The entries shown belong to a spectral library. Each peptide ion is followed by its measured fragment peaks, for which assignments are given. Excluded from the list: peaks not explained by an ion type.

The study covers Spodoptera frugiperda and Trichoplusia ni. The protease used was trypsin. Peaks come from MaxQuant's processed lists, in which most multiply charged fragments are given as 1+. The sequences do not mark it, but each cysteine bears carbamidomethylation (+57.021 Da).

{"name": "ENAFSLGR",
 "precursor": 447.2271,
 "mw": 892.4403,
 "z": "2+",
 "msms": [[650.362,34,"y6"],[579.325,44,"y5"],[432.257,96,"y4"],[345.224,21,"y3"],[328.201,4,"y3-NH3"],[306.144,4,"int. AFS"],[297.120,15,"b3-H2O"],[244.093,12,"b2"],[232.140,23,"y2"],[227.066,4,"b2-NH3"],[226.082,36,"b2-H2O"],[219.112,4,"int. AF"],[216.099,4,"a2"],[215.114,14,"y2-NH3"],[201.123,8,"int. SL"],[191.118,10,"int. AF-CO"],[175.119,42,"y1"],[173.129,8,"int. SL-CO"],[158.092,18,"y1-NH3"],[120.081,100,"imm(F)"]]}
Confidence: very strong

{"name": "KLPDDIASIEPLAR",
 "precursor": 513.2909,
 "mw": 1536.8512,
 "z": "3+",
 "msms": [[953.532,2,"b9"],[856.490,8,"y8"],[840.446,9,"b8"],[838.477,3,"y8-H2O"],[822.435,14,"b8-H2O"],[812.452,3,"a8"],[785.451,22,"y7"],[767.439,2,"y7-H2O"],[753.414,6,"b7"],[725.417,3,"a7"],[698.420,10,"y6"],[682.376,11,"b6"],[665.349,5,"b6-NH3"],[664.369,2,"b6-H2O"],[654.381,4,"a6"],[599.268,5,"int. PDDIAS"],[585.336,31,"y5"],[569.293,19,"b5"],[567.324,10,"y5-H2O"],[552.269,3,"b5-NH3"],[551.282,3,"b5-H2O"],[456.293,100,"y4"],[441.198,19,"int. LPDD"],[439.267,9,"y4-NH3"],[359.240,10,"y3"],[342.214,2,"y3-NH3"],[328.114,30,"int. PDD"],[282.182,4,"int. PLA"],[246.156,11,"y2"],[243.134,3,"int. IE"],[242.186,3,"b2"],[229.129,5,"y2-NH3"],[228.650,13,"y4++"],[224.176,2,"b2-H2O"],[215.139,3,"int. IE-CO"],[214.192,2,"a2"],[213.087,3,"int. PD"],[211.144,8,"int. LP"],[201.123,7,"int. SI"],[185.129,2,"int. IA"],[183.149,9,"int. LP-CO"],[175.119,22,"y1"],[173.129,16,"int. SI-CO"],[158.093,3,"y1-NH3"]]}
Confidence: very strong

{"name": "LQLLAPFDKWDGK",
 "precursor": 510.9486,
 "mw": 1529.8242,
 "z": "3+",
 "msms": [[1176.606,3,"y10"],[1063.521,28,"y9"],[1045.506,4,"y9-H2O"],[992.484,100,"y8"],[974.472,5,"y8-H2O"],[895.431,23,"y7"],[877.420,3,"y7-H2O"],[789.356,17,"int. PFDKWD"],[748.362,17,"y6"],[730.349,4,"y6-H2O"],[674.329,8,"int. PFDKW"],[633.335,11,"y5"],[545.237,4,"int. DKWD"],[505.240,13,"y4"],[488.251,14,"int. PFDK"],[487.738,4,"y8-H2O++"],[431.194,3,"int. APFD"],[430.209,3,"int. DKW"],[360.156,12,"int. PFD"],[355.234,9,"b3"],[338.207,12,"b3-NH3"],[337.223,3,"b3-H2O"],[319.161,6,"y3"],[298.213,4,"int. LLA"],[245.129,6,"int. PF"],[244.130,5,"int. DK"],[242.150,40,"b2"],[227.175,34,"int. LL"],[225.123,17,"b2-NH3"],[224.139,4,"b2-H2O"],[217.134,14,"int. PF-CO"],[214.155,11,"a2"],[204.134,33,"y2"],[199.181,33,"int. LL-CO"],[187.108,4,"y2-NH3"],[186.123,6,"y2-H2O"],[185.129,5,"int. LA"],[169.097,6,"int. AP"],[157.134,8,"int. LA-CO"],[147.113,8,"y1"],[141.102,8,"int. AP-CO"],[130.086,7,"y1-NH3"],[129.102,21,"y1-H2O"],[120.081,19,"imm(F)"]]}
Confidence: very strong

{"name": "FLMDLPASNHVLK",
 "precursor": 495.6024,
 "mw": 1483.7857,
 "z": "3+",
 "msms": [[1093.600,2,"y10"],[978.573,3,"y9"],[865.489,54,"y8"],[847.474,5,"y8-H2O"],[768.436,11,"y7"],[697.399,9,"y6"],[620.313,1,"b5"],[610.367,1,"y5"],[606.299,16,"int. PASNHV"],[507.231,13,"b4"],[479.236,3,"a4"],[438.211,3,"int. SNHV"],[410.175,2,"int. ASNH"],[370.173,1,"int. PASN"],[360.158,12,"int. LMD"],[359.265,2,"y3"],[351.177,2,"int. NHV"],[339.141,3,"int. SNH"],[261.160,11,"b2"],[260.197,5,"y2"],[247.075,28,"int. MD"],[245.132,2,"int. LM"],[237.134,2,"int. HV"],[233.165,44,"a2"],[229.118,2,"int. DL"],[219.080,7,"int. MD-CO"],[217.137,5,"int. LM-CO"],[201.123,9,"int. DL-CO"],[169.097,4,"int. PA"],[147.113,8,"y1"],[141.102,5,"int. PA-CO"],[130.086,5,"y1-NH3"],[129.102,6,"y1-H2O"],[120.081,100,"imm(F)"],[110.072,3,"imm(H)"]]}
Confidence: very strong

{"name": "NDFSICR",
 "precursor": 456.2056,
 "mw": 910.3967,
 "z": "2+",
 "msms": [[797.354,14,"y6"],[682.333,63,"y5"],[665.305,6,"y5-NH3"],[535.266,100,"y4"],[448.234,32,"y3"],[377.144,7,"b3"],[360.118,6,"b3-NH3"],[335.149,31,"y2"],[318.123,34,"y2-NH3"],[235.108,19,"int. FS"],[230.077,39,"b2"],[213.051,8,"b2-NH3"],[207.113,12,"int. FS-CO"],[202.082,32,"a2"],[201.123,10,"int. SI"],[175.119,78,"y1"],[173.129,7,"int. SI-CO"],[158.092,15,"y1-NH3"],[133.043,9,"imm(C(cam))"],[120.081,72,"imm(F)"],[112.087,8,"imm(R-NH3)"]]}
Confidence: very strong